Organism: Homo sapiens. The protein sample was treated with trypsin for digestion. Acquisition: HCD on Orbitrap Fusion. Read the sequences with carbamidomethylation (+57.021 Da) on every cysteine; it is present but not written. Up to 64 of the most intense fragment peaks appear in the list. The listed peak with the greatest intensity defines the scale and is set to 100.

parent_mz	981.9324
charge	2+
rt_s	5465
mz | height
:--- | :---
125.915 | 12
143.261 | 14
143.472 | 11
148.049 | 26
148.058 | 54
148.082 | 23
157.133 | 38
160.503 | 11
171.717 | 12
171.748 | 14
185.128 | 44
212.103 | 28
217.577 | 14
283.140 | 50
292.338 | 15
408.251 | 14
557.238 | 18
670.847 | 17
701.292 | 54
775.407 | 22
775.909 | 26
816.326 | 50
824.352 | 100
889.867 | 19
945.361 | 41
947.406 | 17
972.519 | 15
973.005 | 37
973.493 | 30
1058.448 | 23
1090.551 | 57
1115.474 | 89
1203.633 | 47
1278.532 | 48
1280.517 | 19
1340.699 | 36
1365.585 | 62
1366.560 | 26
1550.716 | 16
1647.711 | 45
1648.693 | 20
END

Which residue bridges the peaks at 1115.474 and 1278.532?
Gap 163.058: tyrosine (Y), residue mass 163.063.

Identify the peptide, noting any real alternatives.
1. AIMPGQSYGLEDGSCSYK	99%

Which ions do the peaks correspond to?
824.352  y_15^2
1115.474  y_10
1365.585  y_12
701.292  y_6
816.326  y_7
283.140  internal PGQ
1278.532  y_11
1647.711  y_15
185.128  b_2
945.361  y_8
157.133  a_2
1058.448  y_9
889.867  y_16^2
557.238  y_4

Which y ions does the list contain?
y4, y6, y7, y8, y9, y10, y11, y12, y15 and y16.

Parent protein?
Heterogeneous nuclear ribonucleoprotein L (HNRNPL, P14866), residues 458 to 475.

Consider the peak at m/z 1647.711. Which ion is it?
Ion: y_15. m/z: 1647.711. Corresponds to the last 15 residues (PGQSYGLEDGSCSYK), charge 1+.